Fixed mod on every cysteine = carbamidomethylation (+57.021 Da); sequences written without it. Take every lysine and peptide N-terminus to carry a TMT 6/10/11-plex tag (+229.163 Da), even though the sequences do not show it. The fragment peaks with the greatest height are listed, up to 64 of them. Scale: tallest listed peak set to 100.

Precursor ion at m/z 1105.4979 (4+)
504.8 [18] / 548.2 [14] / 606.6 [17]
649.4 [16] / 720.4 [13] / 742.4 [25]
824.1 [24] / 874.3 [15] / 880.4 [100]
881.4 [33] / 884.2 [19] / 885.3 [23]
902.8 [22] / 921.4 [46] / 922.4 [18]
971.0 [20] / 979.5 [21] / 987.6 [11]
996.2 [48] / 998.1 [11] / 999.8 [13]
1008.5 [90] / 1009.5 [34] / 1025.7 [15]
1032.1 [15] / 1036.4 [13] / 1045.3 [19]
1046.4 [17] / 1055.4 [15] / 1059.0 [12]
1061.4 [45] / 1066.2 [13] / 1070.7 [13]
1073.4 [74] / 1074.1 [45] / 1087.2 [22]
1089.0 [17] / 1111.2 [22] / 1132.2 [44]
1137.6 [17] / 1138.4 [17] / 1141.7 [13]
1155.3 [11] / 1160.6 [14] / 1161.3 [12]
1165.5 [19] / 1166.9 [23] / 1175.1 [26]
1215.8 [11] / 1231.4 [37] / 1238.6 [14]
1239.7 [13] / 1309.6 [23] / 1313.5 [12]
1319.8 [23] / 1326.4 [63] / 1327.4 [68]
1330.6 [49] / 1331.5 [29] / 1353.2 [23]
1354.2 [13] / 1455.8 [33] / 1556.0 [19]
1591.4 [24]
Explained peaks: 921.4 y9, 1008.5 y10 +S, 504.8 y10^2+, 1137.6 y11 +E, 1238.6 y12 +T, 1309.6 y13 +A, 1036.4 y20^2+, 1215.8 y34^3+, 874.3 b6, 606.6 b9^2+ +HEA, 742.4 b12^2+ +GSQ, 996.2 b16^2+, 1111.2 b18^2+ +TE, 1175.1 b19^2+ +Q, 1455.8 b24^2+, 1556.0 b26^2+ +SL, 1591.4 b27^2+ +A, 824.1 b13^2+ or y8, 922.4 y9 13C, 1009.5 y10 13C, 1239.7 y12 13C
Ranking:
- DTDTLVHEAGSQYGTWTEQCQSGESLATESPDSSATSTR: 90%
Modified residues: only the fixed ones
Molecular formula: C178[13C]4H281N50[15N]O75S
Calculated monoisotopic mass: 4417.9567 Da
Mass error: +1.3 ppm
Bonds covered: 13 of 38
Protein: Uncharacterized protein KIAA1671 (KIAA1671, Q9BY89)
Location: 1526-1564
Protein's organism: Homo sapiens
Observed mass: 4417.962 Da

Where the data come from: Sample source (organism): Homo sapiens. Digestion of the proteins employed trypsin. Data were collected with CID fragmentation on Orbitrap Fusion. Fragment masses are of low resolution, good to about 0.5 m/z.